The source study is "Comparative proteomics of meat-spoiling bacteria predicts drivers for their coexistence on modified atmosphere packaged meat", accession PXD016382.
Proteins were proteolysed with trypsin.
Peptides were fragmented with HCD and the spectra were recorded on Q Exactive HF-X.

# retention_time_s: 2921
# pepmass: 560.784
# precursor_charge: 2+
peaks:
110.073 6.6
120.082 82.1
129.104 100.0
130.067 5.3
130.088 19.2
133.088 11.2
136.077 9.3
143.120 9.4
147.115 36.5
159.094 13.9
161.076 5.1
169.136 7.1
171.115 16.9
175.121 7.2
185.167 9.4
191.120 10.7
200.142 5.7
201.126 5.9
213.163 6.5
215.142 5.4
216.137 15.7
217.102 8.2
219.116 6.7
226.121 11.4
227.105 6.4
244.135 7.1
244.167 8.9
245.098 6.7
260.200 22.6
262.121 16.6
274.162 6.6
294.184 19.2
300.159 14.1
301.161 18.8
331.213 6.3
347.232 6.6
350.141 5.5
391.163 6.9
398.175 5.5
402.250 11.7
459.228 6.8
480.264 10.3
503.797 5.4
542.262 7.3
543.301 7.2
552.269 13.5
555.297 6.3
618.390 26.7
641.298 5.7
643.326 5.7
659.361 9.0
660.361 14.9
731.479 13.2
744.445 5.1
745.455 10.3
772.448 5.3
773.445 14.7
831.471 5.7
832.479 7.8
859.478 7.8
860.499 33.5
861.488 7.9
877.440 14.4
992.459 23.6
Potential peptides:
- KDSFYWFK - high
Modified residues: none | Molecular formula: C57H73N11O13 | Matched intensity: 47% | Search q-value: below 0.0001 | Observed mass: 1119.553 Da | Residues whose order the peaks leave open: S3-F4
Assigned peaks: 120.082 (Imm-F), 129.104 (y_1-H2O), 130.088 (y_1-NH3), 136.077 (Imm-Y), 147.115 (y_1), 159.094 (Imm-W), 216.137 (a_2), 226.121 (b_2-H2O), 227.105 (b_2-NH3), 244.135 (b_2), 294.184 (y_2), 398.175 (internal SFY), 480.264 (y_3), 552.269 (precursor-NH3^2), 641.298 (b_5), 643.326 (y_4), 877.440 (y_6), 992.459 (y_7)